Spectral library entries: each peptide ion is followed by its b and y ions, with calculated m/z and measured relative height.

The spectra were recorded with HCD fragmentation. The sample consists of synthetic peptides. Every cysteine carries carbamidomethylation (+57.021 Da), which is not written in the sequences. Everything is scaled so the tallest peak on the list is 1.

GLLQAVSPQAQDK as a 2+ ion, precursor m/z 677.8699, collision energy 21
147.11 (0.07) y1+
262.14 (0.08) y2+
284.20 (0.18) b3+
412.26 (0.20) b4+
461.24 (0.07) y4+
483.29 (0.37) b5+
536.28 (0.44) y10++
582.36 (0.64) b6+
592.82 (0.29) y11++
669.39 (0.35) b7+
686.35 (0.54) y6+
773.38 (1.00) y7+
872.45 (0.69) y8+
943.48 (0.63) y9+
1071.54 (0.17) y10+

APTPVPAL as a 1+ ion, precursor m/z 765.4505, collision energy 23
169.10 (0.03) b2+
270.14 (0.04) b3+
300.19 (0.41) y3+
367.20 (0.02) b4+
399.26 (0.01) y4+
466.27 (1.00) b5+
496.31 (0.60) y5+
563.32 (0.03) b6+
597.36 (0.09) y6+
634.36 (0.13) b7+
694.41 (0.03) y7+

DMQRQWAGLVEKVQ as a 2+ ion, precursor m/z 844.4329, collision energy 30
147.08 (0.16) y1+
246.14 (0.19) y2+
247.07 (0.01) b2+
374.24 (0.22) y3+
458.71 (0.01) b7++
487.22 (0.09) b8++
503.28 (0.15) y4+
531.23 (0.05) b4+
543.76 (0.15) b9++
593.30 (0.06) b10++
602.35 (0.07) y5+
657.37 (0.01) y11++
657.82 (0.04) b11++
659.29 (0.05) b5+
715.43 (0.01) y6+
721.40 (0.02) y12++
721.86 (0.06) b12++
771.40 (1.00) b13++
772.46 (0.05) y7+
786.92 (0.10) y13++
843.49 (0.03) y8+
916.41 (0.20) b7+
973.43 (0.16) b8+
1029.57 (0.01) y9+
1086.51 (0.35) b9+
1185.58 (0.49) b10+
1314.63 (0.52) b11+
1442.72 (0.13) b12+
1541.79 (0.01) b13+

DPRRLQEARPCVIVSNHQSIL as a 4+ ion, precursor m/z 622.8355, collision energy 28
132.10 (0.26) y1+
245.19 (0.08) y2+
460.28 (0.10) y4+
508.28 (0.22) y13+++
555.32 (0.09) y10++
593.32 (1.00) b15+++
631.34 (0.23) b16+++
677.02 (0.22) b17+++
786.41 (0.13) b20+++
889.48 (0.40) b15++
946.50 (0.14) b16++